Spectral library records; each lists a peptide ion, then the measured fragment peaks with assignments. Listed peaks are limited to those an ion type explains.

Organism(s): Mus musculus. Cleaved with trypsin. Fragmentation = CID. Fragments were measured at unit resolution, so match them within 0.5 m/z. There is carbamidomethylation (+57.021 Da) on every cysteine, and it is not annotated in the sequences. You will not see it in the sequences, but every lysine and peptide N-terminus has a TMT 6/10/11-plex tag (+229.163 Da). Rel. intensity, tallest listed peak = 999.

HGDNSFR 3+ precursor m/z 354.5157
```
  moz 175.2 h 437 label y1
  moz 262.2 h 142 label y4++
  moz 270.2 h 999 label b3++
  moz 319.8 h 799 label y5++
  moz 327.2 h 373 label b4++
  moz 367.2 h 269 label b1
  moz 368.3 h 65 label b1 isotope
  moz 409.2 h 337 label y3
  moz 523.2 h 365 label y4
  moz 524.1 h 72 label y4 isotope
  moz 638.2 h 81 label y5
```
Estimated probability: 0.99

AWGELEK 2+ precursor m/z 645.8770
```
  moz 273.2 h 79 label a1
  moz 301.2 h 194 label b1
  moz 376.3 h 295 label y1
  moz 377.2 h 98 label y1 isotope
  moz 459.2 h 61 label a2
  moz 487.2 h 999 label b2
  moz 505.2 h 128 label y2
  moz 544.2 h 71 label b3
  moz 618.2 h 201 label y3
  moz 636.9 h 368 label precursor-H2O++
  moz 673.2 h 187 label b4
  moz 674.3 h 34 label b4 isotope
  moz 729.3 h 67 label y4-H2O
  moz 804.4 h 339 label y5
  moz 915.3 h 308 label b6
  moz 916.4 h 48 label b6 isotope
  moz 973.4 h 620 label y6-NH3
  moz 974.3 h 52 label y6-NH3 isotope
  moz 990.5 h 311 label y6
```
Estimated probability: 0.99

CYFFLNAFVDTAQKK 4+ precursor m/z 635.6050
```
  moz 367.5 h 117 label y2++
  moz 376.1 h 427 label y1
  moz 377.1 h 56 label y1 isotope
  moz 431.4 h 377 label y3++
  moz 466.9 h 227 label y4++
  moz 573.3 h 999 label b7++
  moz 575.0 h 807 label y6++
  moz 646.9 h 281 label b8++
  moz 696.5 h 364 label b9++
  moz 697.9 h 749 label y8++
  moz 700.4 h 120 label b3
  moz 790.4 h 148 label y10++
  moz 804.3 h 132 label b11++
  moz 839.9 h 101 label b12++
  moz 847.0 h 106 label y11++
```
Estimated probability: 0.99